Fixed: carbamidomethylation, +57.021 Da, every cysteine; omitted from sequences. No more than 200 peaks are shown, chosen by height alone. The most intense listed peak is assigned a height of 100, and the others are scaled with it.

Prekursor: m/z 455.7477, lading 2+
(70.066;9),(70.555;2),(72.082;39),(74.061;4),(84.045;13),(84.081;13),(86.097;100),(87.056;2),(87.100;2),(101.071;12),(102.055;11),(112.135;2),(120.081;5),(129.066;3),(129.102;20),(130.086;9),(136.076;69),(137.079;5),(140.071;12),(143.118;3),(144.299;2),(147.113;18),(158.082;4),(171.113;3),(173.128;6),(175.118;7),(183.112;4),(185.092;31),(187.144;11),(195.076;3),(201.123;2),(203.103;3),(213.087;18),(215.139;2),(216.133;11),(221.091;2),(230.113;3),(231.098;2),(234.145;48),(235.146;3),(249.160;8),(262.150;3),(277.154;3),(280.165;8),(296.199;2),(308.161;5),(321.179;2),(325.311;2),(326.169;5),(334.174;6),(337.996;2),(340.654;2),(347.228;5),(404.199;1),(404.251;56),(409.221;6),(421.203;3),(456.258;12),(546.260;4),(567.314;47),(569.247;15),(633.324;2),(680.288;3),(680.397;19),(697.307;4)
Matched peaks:
| m/z | ion |
|---|---|
| 74.061 | T immonium |
| 84.045 | E-H2O immonium |
| 84.081 | K-NH3 immonium |
| 86.097 | L/I immonium |
| 87.100 | L/I immonium+i |
| 102.055 | a1 |
| 129.102 | y1-H2O |
| 130.086 | y1-NH3 |
| 136.076 | Y immonium |
| 137.079 | Y immonium+i |
| 143.118 | internal GL-CO |
| 147.113 | y1 |
| 171.113 | internal GL |
| 173.128 | internal LS-CO |
| 183.112 | internal LS-H2O |
| 187.144 | internal TL-CO |
| 201.123 | internal LS |
| 203.103 | a2 |
| 213.087 | b2-H2O |
| 215.139 | internal TL |
| 216.133 | y2-H2O |
| 221.091 | internal YG |
| 231.098 | b2 |
| 234.145 | y2 |
| 235.146 | y2+i |
| 249.160 | internal LY-CO |
| 277.154 | internal LY |
| 326.169 | b3-H2O |
| 334.174 | internal LYG |
| 347.228 | y3 |
| 404.251 | y4 |
| 546.260 | b5-H2O |
| 567.314 | y5 |
| 680.397 | y6 |
Peptide call: ETLYGLSK (confident, 99%)
Modifications: none | Formula: C41H67N9O14 | Monoisotopic mass: 909.4807 Da | Error: +0.1 ppm | Share of listed intensity explained: 72% | Backbone bonds with an ion: 6 of 7 | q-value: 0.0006 | Protein match: LysM domain-containing protein (SAMN05444388_105125, A0A1M5NU33) | Residues: 90-97 | Neutral mass: 909.481 Da

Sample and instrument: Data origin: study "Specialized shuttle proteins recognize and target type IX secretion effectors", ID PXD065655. Organism of origin: Flavobacterium johnsoniae. The study asks which PorP/SprF-like shuttle proteins recognize Type B C-terminal domains (CTDs) of type IX secretion substrates in Flavobacterium johnsoniae. Strains producing sfGFP fused to various CTDs, or periplasmic sfGFP as a control, were cross-linked and anti-GFP pull-downs were analysed by label-free quantitative proteomics, with three biological replicates each injected three times. The sample: strain: CJ1827 (streptomycin-resistant derivative of ATCC 17061); material: cell lysate; medium: Casitone Yeast Extract (CYE); extract: anti-GFP co-immunoprecipitation after DSSO cross-linking. Enzymatic digestion was performed using trypsin. Note that the instrument was Q Exactive Plus. Charge deconvolution was applied to those fragments whose charge was readable.